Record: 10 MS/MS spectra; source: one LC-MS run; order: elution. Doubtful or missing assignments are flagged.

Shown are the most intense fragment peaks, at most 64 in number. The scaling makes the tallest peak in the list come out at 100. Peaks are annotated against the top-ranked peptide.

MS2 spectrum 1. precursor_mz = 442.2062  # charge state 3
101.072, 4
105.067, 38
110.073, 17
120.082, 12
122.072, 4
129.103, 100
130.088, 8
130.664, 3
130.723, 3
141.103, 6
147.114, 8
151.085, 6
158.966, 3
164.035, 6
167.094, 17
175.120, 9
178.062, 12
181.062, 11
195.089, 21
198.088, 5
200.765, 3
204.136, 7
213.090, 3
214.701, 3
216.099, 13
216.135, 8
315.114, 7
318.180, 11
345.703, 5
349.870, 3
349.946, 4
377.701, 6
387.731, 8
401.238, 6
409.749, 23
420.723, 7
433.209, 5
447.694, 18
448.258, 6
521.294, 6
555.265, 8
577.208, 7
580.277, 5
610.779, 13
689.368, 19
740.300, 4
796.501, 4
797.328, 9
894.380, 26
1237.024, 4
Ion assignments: 147.114 [y1+ +K], 204.136 [y2+ +G], 318.180 [y3+ +N], 433.209 [y4+ +D], 580.277 [y5+ +F], 740.300 [y6+ +C(cam)], 797.328 [y7+ +G], 894.380 [y8+ +P], 447.694 [y8++], 555.265 [y10++ +SK], 216.099 [b2+ +SQ], 129.103 [y1-H2O+], 130.088 [y1-NH3+], 610.779 [y11-NH3++], 198.088 [b2-H2O+], 315.114 [internal-PGC(cam)], 577.208 [internal-PGC(cam)FD], 101.072 [imm. Q], 120.082 [imm. F]
Peptide call: SQSKPGC(cam)FDNGK (almost certain)
Precursor mass error: +6.8 ppm
Matched intensity: 50%
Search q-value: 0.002

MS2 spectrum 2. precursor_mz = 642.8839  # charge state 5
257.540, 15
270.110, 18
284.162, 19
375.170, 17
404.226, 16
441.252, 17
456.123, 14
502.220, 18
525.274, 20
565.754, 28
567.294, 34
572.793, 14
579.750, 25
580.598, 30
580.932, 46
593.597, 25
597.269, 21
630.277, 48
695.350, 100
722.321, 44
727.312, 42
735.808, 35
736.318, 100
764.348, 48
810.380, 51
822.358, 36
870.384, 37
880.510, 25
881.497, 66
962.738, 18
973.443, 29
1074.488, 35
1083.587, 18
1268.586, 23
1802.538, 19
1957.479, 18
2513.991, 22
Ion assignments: 404.226 [y3+ +TQR], 567.294 [y4+ +Y], 695.350 [y5+ +Q], 810.380 [y6+ +N(deam)], 973.443 [y7+ +Y], 1074.488 [y8+ +T], 1268.586 [y10+ +GH], 764.348 [y13++ +GTT], 870.384 [y15++ +PD], 580.598 [y15+++], 579.750 [b10++], 736.318 [b13++ +EPS], 597.269 [y9-H2O++], 727.312 [b13-H2O++], 270.110 [internal-PDG], 580.932 [y15+++ isotope]
Peptide call: C(cam)DNC(cam)RRPGAAEPSPDGTTGHTYN(deam)QYTQR (highly likely)
Precursor mass error: +6.0 ppm
Matched intensity: 55%
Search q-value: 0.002

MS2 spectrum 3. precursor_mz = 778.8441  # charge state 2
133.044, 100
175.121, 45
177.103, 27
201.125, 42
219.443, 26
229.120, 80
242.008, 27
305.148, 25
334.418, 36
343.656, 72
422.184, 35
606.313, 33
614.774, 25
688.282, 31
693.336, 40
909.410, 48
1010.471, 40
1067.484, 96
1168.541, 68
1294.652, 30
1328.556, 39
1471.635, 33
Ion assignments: 175.121 [y1+ +R], 422.184 [y3+ +SC(cam)], 606.313 [y5+ +LA], 693.336 [y6+ +S], 909.410 [y8+ +ES], 1010.471 [y9+ +T], 1067.484 [y10+ +G], 1168.541 [y11+ +T], 1328.556 [y12+ +C(cam)], 229.120 [b2+ +VE], 201.125 [a2+], 133.044 [imm. C(cam)]
Peptide call: VEC(cam)TGTESSLASC(cam)R (almost certain)
Precursor mass error: +8.3 ppm
Matched intensity: 67%
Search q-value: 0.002

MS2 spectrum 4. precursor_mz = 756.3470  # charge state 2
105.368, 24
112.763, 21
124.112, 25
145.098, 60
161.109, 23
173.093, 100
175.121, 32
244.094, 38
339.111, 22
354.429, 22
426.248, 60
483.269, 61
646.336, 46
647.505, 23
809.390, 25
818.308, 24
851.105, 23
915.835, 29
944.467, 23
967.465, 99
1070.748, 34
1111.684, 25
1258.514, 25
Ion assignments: 175.121 [y1+ +R], 426.248 [y4+ +PPG], 483.269 [y5+ +G], 646.336 [y6+ +Y], 809.390 [y7+ +Y], 967.465 [y9+ +GT], 173.093 [b2+ +TA], 145.098 [a2+], 244.094 [internal-EN]
Peptide call: TAENEGTYYGPPGR (almost certain)
Precursor mass error: +7.0 ppm
Matched intensity: 60%
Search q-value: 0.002

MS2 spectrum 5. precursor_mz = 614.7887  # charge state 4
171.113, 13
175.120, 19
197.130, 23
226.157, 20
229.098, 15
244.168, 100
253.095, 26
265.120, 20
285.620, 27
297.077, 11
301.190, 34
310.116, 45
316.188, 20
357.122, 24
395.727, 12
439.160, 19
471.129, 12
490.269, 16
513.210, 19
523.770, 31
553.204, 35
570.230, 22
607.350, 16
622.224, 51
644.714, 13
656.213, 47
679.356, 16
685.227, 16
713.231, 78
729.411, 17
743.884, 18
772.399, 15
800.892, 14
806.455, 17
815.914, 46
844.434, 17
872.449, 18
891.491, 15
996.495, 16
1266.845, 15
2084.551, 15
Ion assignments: 244.168 [y2+ +PK], 607.350 [y5+ +VYT], 891.491 [y8+ +NGI], 679.356 [y12++], 743.884 [y13++ +E], 772.399 [y14++ +G], 815.914 [y15++ +S], 872.449 [y16++ +I], 310.116 [b2+ +(cam)-DH], 439.160 [b3+ +E], 553.204 [b4+ +N], 713.231 [b5+ +C(cam)], 357.122 [b5++], 226.157 [y2-H2O+], 490.269 [y4-H2O+], 171.113 [internal-GI], 265.120 [internal-YT]
Peptide call: (cam)-DHENC(cam)ISGEDITHNGIVYTPK (more likely than not); or DH(cam)ENC(cam)ISGEDITHNGIVYTPK (less likely)
These differ only in where the modification sits.

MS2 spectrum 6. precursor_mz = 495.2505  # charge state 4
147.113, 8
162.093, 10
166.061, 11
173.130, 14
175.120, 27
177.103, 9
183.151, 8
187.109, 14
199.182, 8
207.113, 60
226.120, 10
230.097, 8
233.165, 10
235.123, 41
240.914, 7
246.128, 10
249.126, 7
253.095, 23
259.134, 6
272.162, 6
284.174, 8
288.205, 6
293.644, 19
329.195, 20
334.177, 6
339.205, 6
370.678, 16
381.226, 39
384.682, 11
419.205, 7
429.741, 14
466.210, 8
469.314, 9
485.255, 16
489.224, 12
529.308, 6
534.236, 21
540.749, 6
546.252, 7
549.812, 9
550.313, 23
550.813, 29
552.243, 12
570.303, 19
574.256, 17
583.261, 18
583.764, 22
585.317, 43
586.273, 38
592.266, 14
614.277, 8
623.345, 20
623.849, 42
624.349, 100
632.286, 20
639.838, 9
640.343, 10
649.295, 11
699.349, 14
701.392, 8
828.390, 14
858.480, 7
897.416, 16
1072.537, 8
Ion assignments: 147.113 [y1+ +K], 284.174 [y2+ +H], 381.226 [y3+ +P], 585.317 [y5+ +GF], 552.243 [b4+], 649.295 [b5+ +P], 592.266 [b9++], 419.205 [b3-H2O+], 534.236 [b4-H2O+], 466.210 [b7-H2O++], 583.261 [b9-H2O++], 583.764 [b9-H2O++ isotope]
Peptide call: ELH(cam)DPHYFSPIGFPHK (less likely); or (cam)-ELHDPHYFSPIGFPHK (less likely)
These differ only in where the modification sits.

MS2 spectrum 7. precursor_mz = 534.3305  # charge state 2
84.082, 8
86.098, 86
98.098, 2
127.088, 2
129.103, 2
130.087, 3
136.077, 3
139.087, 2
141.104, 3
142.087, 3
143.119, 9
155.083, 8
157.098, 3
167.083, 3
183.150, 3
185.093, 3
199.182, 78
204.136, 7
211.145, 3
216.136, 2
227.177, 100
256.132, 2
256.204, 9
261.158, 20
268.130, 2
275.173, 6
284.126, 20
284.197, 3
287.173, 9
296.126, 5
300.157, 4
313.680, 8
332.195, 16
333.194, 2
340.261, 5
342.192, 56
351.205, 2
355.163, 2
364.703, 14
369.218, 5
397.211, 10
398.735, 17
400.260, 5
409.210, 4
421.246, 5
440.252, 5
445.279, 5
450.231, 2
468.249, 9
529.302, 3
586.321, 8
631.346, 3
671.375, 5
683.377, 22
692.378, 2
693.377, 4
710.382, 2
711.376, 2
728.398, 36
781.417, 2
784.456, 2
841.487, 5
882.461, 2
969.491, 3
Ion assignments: no ion series assigned
Peptide call: unknown

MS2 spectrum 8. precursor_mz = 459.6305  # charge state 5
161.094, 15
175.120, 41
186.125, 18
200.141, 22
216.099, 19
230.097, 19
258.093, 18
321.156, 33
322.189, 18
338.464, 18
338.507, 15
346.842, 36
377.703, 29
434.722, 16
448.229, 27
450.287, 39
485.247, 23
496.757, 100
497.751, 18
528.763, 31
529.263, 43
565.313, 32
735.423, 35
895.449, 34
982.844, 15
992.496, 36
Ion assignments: no ion series assigned
Peptide call: unidentified

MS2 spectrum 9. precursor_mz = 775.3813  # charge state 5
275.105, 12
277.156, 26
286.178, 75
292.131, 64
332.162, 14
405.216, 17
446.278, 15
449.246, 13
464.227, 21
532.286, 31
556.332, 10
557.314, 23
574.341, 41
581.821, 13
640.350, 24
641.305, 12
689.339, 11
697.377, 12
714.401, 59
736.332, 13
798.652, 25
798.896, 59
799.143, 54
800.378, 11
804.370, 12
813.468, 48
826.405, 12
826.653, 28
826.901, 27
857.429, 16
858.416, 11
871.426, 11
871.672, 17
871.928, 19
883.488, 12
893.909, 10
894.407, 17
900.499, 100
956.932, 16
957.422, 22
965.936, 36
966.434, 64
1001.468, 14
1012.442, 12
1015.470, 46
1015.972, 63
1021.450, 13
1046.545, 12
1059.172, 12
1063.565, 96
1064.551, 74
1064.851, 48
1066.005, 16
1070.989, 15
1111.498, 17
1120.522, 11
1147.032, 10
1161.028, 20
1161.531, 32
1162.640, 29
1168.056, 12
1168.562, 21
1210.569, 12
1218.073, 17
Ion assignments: 446.278 [y3+ +WLK], 574.341 [y4+ +Q], 689.339 [y18+++], 286.178 [b3+ +TAI], 449.246 [b4+ +Y], 1210.569 [b21++], 556.332 [y4-H2O+], 557.314 [y4-NH3+], 826.405 [y15-H2O++], 826.901 [y15-NH3++]
Peptide call: TAIYQPQTH(cam)PQPAPYGHC(cam)VTDSGVVYSVGMQWLK (less likely); or TAIYQPQTHPQPAPYGH(cam)C(cam)VTDSGVVYSVGMQWLK (less likely)
These differ only in where the modification sits.

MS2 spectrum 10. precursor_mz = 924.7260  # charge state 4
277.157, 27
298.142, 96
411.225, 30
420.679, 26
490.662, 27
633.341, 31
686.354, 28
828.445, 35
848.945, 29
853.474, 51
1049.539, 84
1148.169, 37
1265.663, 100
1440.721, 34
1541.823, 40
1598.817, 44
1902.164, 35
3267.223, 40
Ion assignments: 853.474 [y7+], 1265.663 [y11+], 633.341 [y11++], 1049.539 [y19++], 277.157 [b2+ +YL], 1598.817 [b15+], 298.142 [internal-PAE], 411.225 [internal-LPAE]
Peptide call: YLESLDLSHN(deam)GLAALPAEIFTSSPLSDINLSHNR (about even)

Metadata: In terms of species, the sample is from Mus musculus. Study of the proteome of extracellular vesicles released by wild-type mouse AML12 hepatocytes, examining fibronectin (FN1) as an EV constituent. EVs were purified from serum-free conditioned medium by differential ultracentrifugation and analysed by shotgun proteomics; no comparison groups are present in the deposited runs. Enzyme: trypsin. Data were collected on Q Exactive.